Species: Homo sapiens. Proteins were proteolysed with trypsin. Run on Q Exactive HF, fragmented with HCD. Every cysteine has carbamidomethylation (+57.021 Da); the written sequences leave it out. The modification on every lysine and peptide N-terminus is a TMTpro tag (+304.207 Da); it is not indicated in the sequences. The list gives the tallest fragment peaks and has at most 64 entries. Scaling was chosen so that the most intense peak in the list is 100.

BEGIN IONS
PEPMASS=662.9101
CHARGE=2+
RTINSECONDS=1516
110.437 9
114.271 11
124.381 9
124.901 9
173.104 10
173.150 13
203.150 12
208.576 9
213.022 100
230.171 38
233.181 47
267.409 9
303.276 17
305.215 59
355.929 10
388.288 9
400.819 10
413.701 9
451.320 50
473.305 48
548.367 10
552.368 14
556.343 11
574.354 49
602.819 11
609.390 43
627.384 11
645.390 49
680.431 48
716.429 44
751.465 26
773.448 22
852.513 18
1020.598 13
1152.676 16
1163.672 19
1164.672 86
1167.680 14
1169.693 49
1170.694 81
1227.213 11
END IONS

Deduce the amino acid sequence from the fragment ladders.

A precursor at m/z 662.9101 with charge 2+ means a neutral mass of 1323.806 Da.

y series, read from the C-terminus, starting from water plus a proton (19.018):
y1 451.320: +432.302 = K(+304.21)
y2 552.368: +101.048 = T
y3 609.390: +57.022 = G
y4 680.431: +71.041 = A
y5 751.465: +71.034 = A
y6 852.513: +101.048 = T
Mass difference, last y ion to MH+: 472.30 = tentatively A + P, after taking off the terminal +304.21, order unknown

b series, N-terminal end first, starting from the mass of a proton (1.007):
b2 473.305: +472.298 = tentatively A + P, after taking off the terminal +304.21, order unknown
b3 574.354: +101.049 = T
b4 645.390: +71.036 = A
b5 716.429: +71.039 = A
b6 773.448: +57.019 = G
Beyond the last b ion, up to the whole peptide (MH+, less water): 533.35 = tentatively K(+304.21) + T, order unknown

Putting the steps together: [gap 472.298]TAAGTK. This is not a full sequence.

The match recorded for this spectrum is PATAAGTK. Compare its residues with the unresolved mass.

The gap of 472.298 is [TMTpro]-PA, calculated 472.297.
Its calculated mass is 1323.801 Da, and the precursor gives 1323.806.

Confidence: confident
Annotated peaks: 305.215 -> cleaved tag; 451.320 -> y1; 473.305 -> b2; 552.368 -> y2; 556.343 -> b3-H2O; 574.354 -> b3; 609.390 -> y3; 627.384 -> b4-H2O; 645.390 -> b4; 680.431 -> y4; 716.429 -> b5; 751.465 -> y5; 773.448 -> b6; 852.513 -> y6